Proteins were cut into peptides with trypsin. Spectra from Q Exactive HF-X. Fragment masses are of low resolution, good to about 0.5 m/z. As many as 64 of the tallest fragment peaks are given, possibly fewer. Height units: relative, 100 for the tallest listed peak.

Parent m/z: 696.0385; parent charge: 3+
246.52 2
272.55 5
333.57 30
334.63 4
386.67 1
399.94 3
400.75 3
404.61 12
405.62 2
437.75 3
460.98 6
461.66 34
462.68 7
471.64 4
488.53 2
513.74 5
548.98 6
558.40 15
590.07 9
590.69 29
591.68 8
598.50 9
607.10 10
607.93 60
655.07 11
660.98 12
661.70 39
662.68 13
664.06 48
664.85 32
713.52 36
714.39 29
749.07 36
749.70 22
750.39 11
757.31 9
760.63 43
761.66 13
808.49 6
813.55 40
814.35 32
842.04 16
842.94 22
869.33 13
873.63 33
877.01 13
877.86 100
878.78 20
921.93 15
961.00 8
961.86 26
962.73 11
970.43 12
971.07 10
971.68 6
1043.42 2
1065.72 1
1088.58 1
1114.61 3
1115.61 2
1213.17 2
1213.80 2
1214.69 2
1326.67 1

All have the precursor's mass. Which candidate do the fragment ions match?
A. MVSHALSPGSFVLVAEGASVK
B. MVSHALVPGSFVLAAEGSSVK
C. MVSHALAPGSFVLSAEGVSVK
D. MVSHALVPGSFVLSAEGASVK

MVSHALSPGSFVLVAEGASVK, option A.

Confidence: 0.99
Ion assignments:
877.86,b18++
664.06,b13++
760.63,y8+
813.55,b16++
661.70,y7+
713.52,b14++
749.07,b15++
461.66,y5+
873.63,y9+
333.57,y3+
590.69,y6+
961.86,b20-H2O++
842.04,b17++
662.68,y7+ 13C
761.66,y8+ 13C
404.61,y4+
655.07,b13-H2O++
591.68,y6+ 13C
462.68,y5+ 13C
548.98,b11-H2O++
437.75,y9++
1213.80,b12+
246.52,y2+
405.62,y4+ 13C
1214.69,b12+ 13C